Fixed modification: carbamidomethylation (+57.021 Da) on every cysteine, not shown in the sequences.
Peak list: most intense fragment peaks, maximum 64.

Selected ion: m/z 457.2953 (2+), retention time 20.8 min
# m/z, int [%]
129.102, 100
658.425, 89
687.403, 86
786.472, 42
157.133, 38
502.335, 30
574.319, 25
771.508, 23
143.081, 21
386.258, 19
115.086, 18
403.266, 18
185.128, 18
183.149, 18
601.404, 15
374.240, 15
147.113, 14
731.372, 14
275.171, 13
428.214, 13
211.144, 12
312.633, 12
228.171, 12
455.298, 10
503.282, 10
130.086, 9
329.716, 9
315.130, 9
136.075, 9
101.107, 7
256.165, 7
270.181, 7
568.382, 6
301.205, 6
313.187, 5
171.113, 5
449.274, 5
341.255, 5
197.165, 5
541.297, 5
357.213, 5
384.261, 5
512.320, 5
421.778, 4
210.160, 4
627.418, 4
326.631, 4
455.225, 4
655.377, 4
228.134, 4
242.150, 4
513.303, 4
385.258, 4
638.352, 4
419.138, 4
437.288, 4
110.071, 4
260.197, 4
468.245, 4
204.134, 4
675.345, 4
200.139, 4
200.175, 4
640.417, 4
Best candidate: AALGVVKAGK, 99%
PTMs: none
Precursor error: +0.4 ppm
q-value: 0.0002
Source protein: Lipid/polyisoprenoid-binding YceI-like domain-containing protein (Fjoh_1781, A5FJ05)
Protein positions: 167-176
Taxon: Flavobacterium johnsoniae
Neutral mass: 912.576 Da
Ions assigned: immonium K (101.107), a2 (115.086), y1-H2O (129.102), y1-NH3 (130.086), b2 (143.081), y1 (147.113), y2 (204.134), a3 (228.171), internal-ALG (242.150), b3 (256.165), internal-LGV (270.181), y3 (275.171), y6++ (301.205), b4 (313.187), y7++ (329.716), internal-GVVK (384.261), y4-H2O (385.258), y8++ (386.258), y4 (403.266), y9++ (421.778), y5 (502.335), y6 (601.404), y7 (658.425), y8 (771.508)
Probably co-isolated: KVLAENLK (2+), giving y2 (260.197), b3 (341.255), y3 (374.240), y4 (503.282), y5 (574.319), b6 (655.377), y6 (687.403), y7 (786.472)

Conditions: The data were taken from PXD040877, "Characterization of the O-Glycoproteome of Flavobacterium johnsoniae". Taxon: Flavobacterium johnsoniae UW101. Sample conditions: strain: UW101; extract: SDS-PAGE gel bands, trypsin digest. Digestion was done with trypsin. The peptides were measured on Orbitrap Fusion Lumos.